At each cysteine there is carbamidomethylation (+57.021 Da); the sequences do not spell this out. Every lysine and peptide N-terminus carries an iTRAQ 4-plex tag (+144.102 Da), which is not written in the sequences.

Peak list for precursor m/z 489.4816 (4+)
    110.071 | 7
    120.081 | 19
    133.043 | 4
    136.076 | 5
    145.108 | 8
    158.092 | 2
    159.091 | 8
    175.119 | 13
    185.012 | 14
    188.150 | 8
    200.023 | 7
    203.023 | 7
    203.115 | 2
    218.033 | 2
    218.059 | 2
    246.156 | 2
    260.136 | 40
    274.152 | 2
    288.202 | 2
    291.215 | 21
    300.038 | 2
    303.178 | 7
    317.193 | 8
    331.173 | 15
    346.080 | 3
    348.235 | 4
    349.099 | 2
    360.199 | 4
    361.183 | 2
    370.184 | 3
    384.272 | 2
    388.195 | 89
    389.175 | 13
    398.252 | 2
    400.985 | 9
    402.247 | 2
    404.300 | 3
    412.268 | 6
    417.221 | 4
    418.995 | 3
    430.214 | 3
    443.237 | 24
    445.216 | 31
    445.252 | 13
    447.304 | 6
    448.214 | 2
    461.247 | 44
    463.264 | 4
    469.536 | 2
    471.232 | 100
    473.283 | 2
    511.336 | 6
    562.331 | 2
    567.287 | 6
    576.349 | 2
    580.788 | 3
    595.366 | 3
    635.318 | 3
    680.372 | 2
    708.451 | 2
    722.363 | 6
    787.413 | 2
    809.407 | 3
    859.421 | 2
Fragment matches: {"291.215": "y1", "447.304": "y3", "562.331": "y4", "722.363": "y5", "859.421": "y6", "430.214": "y6++", "580.788": "y9++", "274.152": "b1", "389.175": "b2", "635.318": "b4", "246.156": "a1", "361.183": "a2", "110.071": "Imm-H", "120.081": "Imm-F", "133.043": "Imm-C(cam)", "145.108": "intact tag"}
First choice: EDVFCGMLHCDGVK [0.90]
Formula: C77[13C]6H131N21[15N]2O25S3; Calculated monoisotopic mass: 1953.8991 Da; Explained intensity: 16%; Order not fixed by the main ion series: V3-F4, G6-L8, G12-V13

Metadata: Taxonomy: Mus musculus. Recorded for this sample: material: sperm; itraq mix: Cmtm4 knockout and wild type. The proteins underwent trypsin digestion. The mass spectrometer used for acquisition was Q Exactive.